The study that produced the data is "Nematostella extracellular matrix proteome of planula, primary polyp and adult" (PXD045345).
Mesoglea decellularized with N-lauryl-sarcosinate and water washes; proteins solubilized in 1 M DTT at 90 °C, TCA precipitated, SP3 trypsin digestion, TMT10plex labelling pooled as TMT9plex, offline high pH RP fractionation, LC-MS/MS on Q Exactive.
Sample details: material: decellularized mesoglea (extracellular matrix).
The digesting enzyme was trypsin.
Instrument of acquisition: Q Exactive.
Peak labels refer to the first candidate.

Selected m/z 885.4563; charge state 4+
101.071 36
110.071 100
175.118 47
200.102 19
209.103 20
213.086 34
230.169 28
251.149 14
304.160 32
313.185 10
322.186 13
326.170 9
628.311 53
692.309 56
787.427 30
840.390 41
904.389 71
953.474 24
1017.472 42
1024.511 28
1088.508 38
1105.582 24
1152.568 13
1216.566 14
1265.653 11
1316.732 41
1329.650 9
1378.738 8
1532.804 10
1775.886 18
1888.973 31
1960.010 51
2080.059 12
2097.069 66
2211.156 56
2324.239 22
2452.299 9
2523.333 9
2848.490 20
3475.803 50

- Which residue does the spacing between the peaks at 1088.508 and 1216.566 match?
  A residue mass of 128.059, that of glutamine (Q), matches the observed gap of 128.058.

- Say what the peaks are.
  {"175.118": "y1 +R", "304.160": "y2 +E", "787.427": "y6", "1316.732": "y9 +K[TMT6plex]GD", "1532.804": "y11 +TD", "1775.886": "y13 +NE", "1888.973": "y14 +L", "1960.010": "y15 +A", "2097.069": "y16 +H", "1105.582": "y17²⁺ +L", "692.309": "b4", "904.389": "b6 +PD", "1017.472": "b7 +L", "1088.508": "b8 +A", "1216.566": "b9 +Q", "1329.650": "b10 +I", "2080.059": "y16-NH3", "628.311": "b4-CH4SO", "840.390": "b6-CH4SO", "953.474": "b7-CH4SO", "1024.511": "b8-CH4SO", "1152.568": "b9-CH4SO", "1265.653": "b10-CH4SO", "1378.738": "b11-CH4SO", "200.102": "AQ internal", "209.103": "HA internal", "213.086": "DP internal", "251.149": "LH internal", "313.185": "LAQ internal", "322.186": "LHA internal", "326.170": "PDL internal", "101.071": "immonium Q", "110.071": "immonium H", "230.169": "tag ion"}

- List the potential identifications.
  * [TMT6plex]-M[Oxidation]EADPDLAQILHALNETDK[TMT6plex]GDLIQEER	99%

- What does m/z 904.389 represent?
  The annotation at m/z 904.389 is b6, which stands for the first 6 residues (MEADPD), charge 1+.

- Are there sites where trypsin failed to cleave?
  After K19; 1 in total.

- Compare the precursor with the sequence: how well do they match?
  Since the calculated m/z is 885.4579, the error works out to -1.9 ppm.